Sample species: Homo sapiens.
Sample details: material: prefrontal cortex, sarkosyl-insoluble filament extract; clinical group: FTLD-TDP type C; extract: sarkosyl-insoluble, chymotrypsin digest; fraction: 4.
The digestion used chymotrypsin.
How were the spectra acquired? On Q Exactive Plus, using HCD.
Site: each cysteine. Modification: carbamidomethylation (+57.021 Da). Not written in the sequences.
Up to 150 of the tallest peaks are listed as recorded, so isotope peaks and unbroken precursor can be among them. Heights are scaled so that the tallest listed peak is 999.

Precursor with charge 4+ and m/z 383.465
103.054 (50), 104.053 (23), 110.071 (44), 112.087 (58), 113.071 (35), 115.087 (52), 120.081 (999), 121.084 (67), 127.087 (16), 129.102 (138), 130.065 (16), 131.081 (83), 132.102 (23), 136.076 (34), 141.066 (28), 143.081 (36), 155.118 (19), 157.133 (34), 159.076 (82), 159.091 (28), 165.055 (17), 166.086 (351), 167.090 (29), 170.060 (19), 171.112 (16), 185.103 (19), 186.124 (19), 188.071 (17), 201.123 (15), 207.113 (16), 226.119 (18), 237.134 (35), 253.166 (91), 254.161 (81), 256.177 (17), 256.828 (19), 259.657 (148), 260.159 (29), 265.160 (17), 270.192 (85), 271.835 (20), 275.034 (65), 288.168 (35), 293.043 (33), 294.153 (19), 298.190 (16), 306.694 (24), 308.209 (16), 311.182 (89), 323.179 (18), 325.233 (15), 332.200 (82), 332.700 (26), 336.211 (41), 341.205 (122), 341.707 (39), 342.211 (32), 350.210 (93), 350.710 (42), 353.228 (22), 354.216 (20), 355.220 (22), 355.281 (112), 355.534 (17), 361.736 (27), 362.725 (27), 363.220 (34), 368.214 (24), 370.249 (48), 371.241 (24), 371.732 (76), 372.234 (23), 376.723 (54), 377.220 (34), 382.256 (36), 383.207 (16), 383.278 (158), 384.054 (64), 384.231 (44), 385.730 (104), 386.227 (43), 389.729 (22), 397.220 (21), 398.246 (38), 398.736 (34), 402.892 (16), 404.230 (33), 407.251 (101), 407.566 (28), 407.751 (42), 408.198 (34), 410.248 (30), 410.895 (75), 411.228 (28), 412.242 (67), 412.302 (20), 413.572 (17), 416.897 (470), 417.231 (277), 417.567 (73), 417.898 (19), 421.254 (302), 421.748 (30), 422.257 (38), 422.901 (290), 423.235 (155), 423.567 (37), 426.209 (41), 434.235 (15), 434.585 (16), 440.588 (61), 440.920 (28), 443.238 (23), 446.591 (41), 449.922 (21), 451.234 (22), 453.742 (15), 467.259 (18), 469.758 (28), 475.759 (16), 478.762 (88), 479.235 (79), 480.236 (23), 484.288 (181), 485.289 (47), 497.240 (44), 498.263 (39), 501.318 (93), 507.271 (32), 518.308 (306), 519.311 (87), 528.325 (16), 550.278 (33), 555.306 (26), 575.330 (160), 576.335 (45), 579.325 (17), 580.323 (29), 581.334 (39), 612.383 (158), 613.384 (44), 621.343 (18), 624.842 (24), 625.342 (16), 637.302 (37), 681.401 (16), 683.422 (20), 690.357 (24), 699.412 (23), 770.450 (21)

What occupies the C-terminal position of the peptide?
Phenylalanine, F.

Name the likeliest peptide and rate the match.
IRVDKSAADGPRVF (confidence 99%)

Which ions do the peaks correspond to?
* 112.087 = Imm-R-NH3
* 115.087 = int. AA-CO
* 120.081 = Imm-F
* 121.084 = Imm-F+i
* 127.087 = b2-NH3(2+)
* 131.081 = int. SA-CO
* 141.066 = int. SA-H2O
* 143.081 = int. AA
* 159.076 = int. SA
* 166.086 = y1
* 167.090 = y1+i
* 253.166 = b2-NH3
* 254.161 = int. PR
* 256.177 = int. RV
* 259.657 = y4(2+)
* 260.159 = y4(2+)+i
* 270.192 = b2
* 288.168 = y5(2+)
* 306.694 = b5(2+)
* 311.182 = int. GPR
* 341.205 = b6-H2O(2+)
* 341.707 = b6-H2O(2+)+i
* 342.211 = b6-H2O(2+)+2i
* 350.210 = b6(2+)
* 350.710 = b6(2+)+i
* 353.228 = int. PRV
* 376.723 = b7-H2O(2+)
* 385.730 = b7(2+)
* 386.227 = b7(2+)+i
* 404.230 = y3-NH3
* 410.248 = int. GPRV
* 412.242 = b8-H2O(2+)
* 421.254 = y3
* 422.257 = y3+i
* 422.901 = b12(3+)
* 423.235 = b12(3+)+i
* 423.567 = b12(3+)+2i
* 426.209 = int. DGPR
* 451.234 = y9-H2O(2+)
* 467.259 = b4-NH3
* 469.758 = b9-H2O(2+)
* 478.762 = b9(2+)
* 484.288 = b4
* 485.289 = b4+i
* 498.263 = b10-H2O(2+)
* 507.271 = b10(2+)
* 518.308 = y4
* 519.311 = y4+i
* 575.330 = y5
* 576.335 = y5+i
* 612.383 = b5
* 613.384 = b5+i
* 624.842 = b12-H2O(2+)
* 625.342 = b12-H2O(2+)+i
* 681.401 = b6-H2O
* 690.357 = y6
* 699.412 = b6
* 770.450 = b7

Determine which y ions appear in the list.
y1, y3, y4, y5 and y6.

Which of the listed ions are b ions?
b2, b4, b5, b6, b7, b9, b10 and b12.

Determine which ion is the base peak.
Peak at m/z 120.081, assigned Imm-F: the immonium ion of phenylalanine.